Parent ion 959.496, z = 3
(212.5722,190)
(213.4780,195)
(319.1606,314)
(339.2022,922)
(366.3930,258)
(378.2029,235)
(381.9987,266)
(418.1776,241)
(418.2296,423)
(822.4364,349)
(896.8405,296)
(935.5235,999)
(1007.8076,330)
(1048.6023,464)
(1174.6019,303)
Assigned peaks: 319.1606 [y(3)], 339.2022 [internal PLQ], 418.2296 [y(4)], 822.4364 [y(7)], 935.5235 [y(8)], 1048.6023 [y(9)]
Candidate sequences:
1. AGGSAPEAAGSAEAPLQYSLLLQYLVGDK, probability 60%

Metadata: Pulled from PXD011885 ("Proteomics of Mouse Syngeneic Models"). The sample analysed here came from Mus musculus. Ten commonly used mouse syngeneic tumor models were characterised by proteomics, alongside genomics and transcriptomics, to compare them with human tumors for immuno-oncology model selection. Cells grown in vitro and tumors grown in immunocompetent strain-matched mice were split into membrane-enriched and soluble fractions. These runs are membrane fractions, one per model. Sample details: strain: 4T1; tumor type: breast cancer; extract: membrane-enriched fraction. Proteolysis: trypsin. These are HCD spectra acquired on Q Exactive.